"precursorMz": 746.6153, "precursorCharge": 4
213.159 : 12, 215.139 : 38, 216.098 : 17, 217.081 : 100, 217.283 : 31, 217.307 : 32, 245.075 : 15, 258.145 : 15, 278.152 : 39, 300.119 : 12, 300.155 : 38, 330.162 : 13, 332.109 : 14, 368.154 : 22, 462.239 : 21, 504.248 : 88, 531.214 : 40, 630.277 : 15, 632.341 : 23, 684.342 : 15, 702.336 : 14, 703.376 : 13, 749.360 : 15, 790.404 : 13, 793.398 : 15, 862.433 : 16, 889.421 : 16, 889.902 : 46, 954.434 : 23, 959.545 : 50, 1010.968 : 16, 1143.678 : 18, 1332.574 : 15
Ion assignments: 278.15 (y2), 300.16 (int TTP), 332.11 (b3), 504.25 (y4), 632.34 (y5), 959.55 (y8), 1143.68 (y10)
Best match: SDESSETTPTTQSQVDFALTILKPEMK - 60% or anything else - 40%

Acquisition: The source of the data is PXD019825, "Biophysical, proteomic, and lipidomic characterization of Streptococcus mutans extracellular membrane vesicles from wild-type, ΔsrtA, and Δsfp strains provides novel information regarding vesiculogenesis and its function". Origin (species): Streptococcus mutans serotype C. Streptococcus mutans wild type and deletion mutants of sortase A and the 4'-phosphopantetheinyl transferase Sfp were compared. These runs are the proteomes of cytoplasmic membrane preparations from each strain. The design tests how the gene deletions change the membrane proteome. Experimental condition: material: cytoplasmic membrane; medium: Terleckyj defined medium; genotype: srtA deletion. enzyme=trypsin. The experiment used Q Exactive HF as its mass spectrometer.